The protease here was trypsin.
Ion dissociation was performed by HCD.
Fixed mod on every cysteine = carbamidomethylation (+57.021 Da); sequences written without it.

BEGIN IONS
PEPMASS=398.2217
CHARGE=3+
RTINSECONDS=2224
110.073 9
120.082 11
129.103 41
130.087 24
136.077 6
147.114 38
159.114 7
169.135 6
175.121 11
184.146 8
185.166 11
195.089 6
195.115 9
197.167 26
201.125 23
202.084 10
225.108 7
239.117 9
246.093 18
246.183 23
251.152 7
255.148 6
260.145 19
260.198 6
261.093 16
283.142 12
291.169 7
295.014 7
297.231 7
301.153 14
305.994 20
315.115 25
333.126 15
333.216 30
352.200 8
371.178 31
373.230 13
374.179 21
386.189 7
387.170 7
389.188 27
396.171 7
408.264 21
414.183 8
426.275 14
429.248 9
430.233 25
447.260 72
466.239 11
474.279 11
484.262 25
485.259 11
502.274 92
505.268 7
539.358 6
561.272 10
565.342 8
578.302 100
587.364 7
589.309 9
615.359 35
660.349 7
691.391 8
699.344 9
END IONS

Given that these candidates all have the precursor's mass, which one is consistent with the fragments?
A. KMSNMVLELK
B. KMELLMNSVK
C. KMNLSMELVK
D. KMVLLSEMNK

KMELLMNSVK, labeled B. Matched ions (b and y): 3 for A, 10 for B, 4 for C and 2 for D.

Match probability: 99%
Assignments: y1-H2O (129.103), y1-NH3 (130.087), y1 (147.114), int. NS (202.084), int. MN (246.093), y2 (246.183), b2 (260.145), int. ME (261.093), int. NSV-H2O (283.142), int. NSV (301.153), int. MNS-H2O (315.115), int. MNS (333.126), y3 (333.216), b3-H2O (371.178), int. MEL (374.179), b3 (389.188), y4-H2O (429.248), y4-NH3 (430.233), y4 (447.260), a4 (474.279), b4-H2O (484.262), b4 (502.274), y5-NH3 (561.272), y5 (578.302), a5 (587.364), b5 (615.359), y6 (691.391)